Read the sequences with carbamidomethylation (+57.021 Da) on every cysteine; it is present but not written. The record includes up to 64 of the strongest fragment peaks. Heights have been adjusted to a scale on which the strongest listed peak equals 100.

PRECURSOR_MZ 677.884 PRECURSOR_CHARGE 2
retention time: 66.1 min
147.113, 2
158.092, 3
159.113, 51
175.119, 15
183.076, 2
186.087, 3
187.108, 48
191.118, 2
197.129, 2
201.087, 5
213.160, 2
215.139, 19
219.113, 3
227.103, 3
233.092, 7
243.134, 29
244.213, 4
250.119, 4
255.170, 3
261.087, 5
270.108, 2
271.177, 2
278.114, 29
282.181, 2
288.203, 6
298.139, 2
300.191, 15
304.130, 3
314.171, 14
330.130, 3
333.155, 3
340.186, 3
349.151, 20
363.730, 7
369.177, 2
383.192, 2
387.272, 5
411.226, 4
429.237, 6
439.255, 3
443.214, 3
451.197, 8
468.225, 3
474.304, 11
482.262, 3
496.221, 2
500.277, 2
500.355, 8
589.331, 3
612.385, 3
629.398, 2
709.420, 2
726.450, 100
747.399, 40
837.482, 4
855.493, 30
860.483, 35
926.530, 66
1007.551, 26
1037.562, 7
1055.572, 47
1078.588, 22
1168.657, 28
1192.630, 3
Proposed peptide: SVLEAEPELVIR
Reliability: almost certain, 99%
Competing matches: none
Monoisotopic mass: 1353.7504 Da; Explained intensity: 68%; Bonds covered: 10 of 11; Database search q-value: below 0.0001; Neutral mass: 1353.753 Da; Stretches of unproven order: S1-V2
Peak labels:
147.113, 2 none
158.092, 3 y1-NH3
159.113, 51 a2
175.119, 15 y1
183.076, 2 internal EA-H2O
186.087, 3 none
187.108, 48 b2
191.118, 2 none
197.129, 2 none
201.087, 5 internal EA
213.160, 2 internal VL
215.139, 19 internal LE-CO
219.113, 3 none
227.103, 3 internal EP
233.092, 7 none
243.134, 29 internal LE
244.213, 4 none
250.119, 4 none
255.170, 3 none
261.087, 5 none
270.108, 2 none
271.177, 2 y2-NH3
278.114, 29 none
282.181, 2 b3-H2O
288.203, 6 y2
298.139, 2 internal AEP
300.191, 15 b3
304.130, 3 none
314.171, 14 internal LEA
330.130, 3 internal EAE
333.155, 3 none
340.186, 3 internal PEL
349.151, 20 none
363.730, 7 y6 2+
369.177, 2 none
383.192, 2 none
387.272, 5 y3
411.226, 4 b4-H2O
429.237, 6 b4
439.255, 3 internal PELV
443.214, 3 internal LEAE
451.197, 8 none
468.225, 3 none
474.304, 11 none
482.262, 3 b5-H2O
496.221, 2 none
500.277, 2 none
500.355, 8 y4
589.331, 3 none
612.385, 3 none
629.398, 2 y5
709.420, 2 y6-NH3
726.450, 100 y6
747.399, 40 none
837.482, 4 y7-H2O
855.493, 30 y7
860.483, 35 none
926.530, 66 y8
1007.551, 26 none
1037.562, 7 y9-H2O
1055.572, 47 y9
1078.588, 22 none
1168.657, 28 y10
1192.630, 3 none
Another precursor seems to contribute: YNAFLASDSVLR [z=2] - b2 278.114, b3 349.151, y4 474.304, b4 496.221, y5 589.331, y7 747.399, y8 860.483, y9 1007.551, y10 1078.588, y11 1192.630

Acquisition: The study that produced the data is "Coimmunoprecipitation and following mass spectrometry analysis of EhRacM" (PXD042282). The sample analysed here came from Entamoeba histolytica HM-1:IMSS. Experimental condition: strain: HM-1:IMSS; material: trophozoites; genotype: HA-EhRacM overexpression; treatment: DSP crosslinking; medium: BIS medium; extract: anti-HA co-immunoprecipitation eluate. Digested with trypsin. MS instrument: Orbitrap Fusion Lumos.